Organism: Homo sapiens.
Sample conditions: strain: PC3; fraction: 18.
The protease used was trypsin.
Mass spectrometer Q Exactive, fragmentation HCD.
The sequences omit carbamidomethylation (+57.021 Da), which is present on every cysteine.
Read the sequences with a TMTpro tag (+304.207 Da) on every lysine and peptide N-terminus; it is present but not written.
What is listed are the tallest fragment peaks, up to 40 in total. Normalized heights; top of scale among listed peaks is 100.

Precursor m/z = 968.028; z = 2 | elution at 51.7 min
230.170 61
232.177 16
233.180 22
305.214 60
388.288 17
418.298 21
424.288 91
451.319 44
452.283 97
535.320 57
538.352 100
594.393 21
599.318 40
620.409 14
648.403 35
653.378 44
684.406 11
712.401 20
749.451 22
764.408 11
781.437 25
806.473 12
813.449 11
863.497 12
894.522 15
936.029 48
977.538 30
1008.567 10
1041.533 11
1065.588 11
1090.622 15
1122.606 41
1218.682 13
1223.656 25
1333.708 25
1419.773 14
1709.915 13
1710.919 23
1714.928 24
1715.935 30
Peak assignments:
| m/z | ion |
|---|---|
| 305.214 | intact tag |
| 424.288 | a1 |
| 451.319 | y1 |
| 452.283 | b1 |
| 535.320 | b2-CH4SO |
| 538.352 | y2 |
| 599.318 | b2 |
| 648.403 | b3-CH4SO |
| 653.378 | y3 |
| 684.406 | a3 |
| 712.401 | b3 |
| 749.451 | b4-CH4SO |
| 764.408 | y4-NH3 |
| 781.437 | y4 |
| 806.473 | b5-CH4SO |
| 813.449 | b4 |
| 863.497 | b6-CH4SO |
| 894.522 | y5 |
| 936.029 | p-CH4SO^2+ |
| 977.538 | b7-CH4SO |
| 1008.567 | y6 |
| 1041.533 | b7 |
| 1065.588 | y7 |
| 1090.622 | b8-CH4SO |
| 1122.606 | y8 |
| 1218.682 | b9-CH4SO |
| 1223.656 | y9 |
| 1333.708 | b10-CH4SO |
| 1419.773 | y11-CH4SO |
Ranked matches:
#1 FM[+15.9949]ITGGNLQDSK (confidence 0.99)
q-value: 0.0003; From protein: Deoxyribonuclease TATDN1 (TATDN1, Q6P1N9); Order not shown by the fragments: none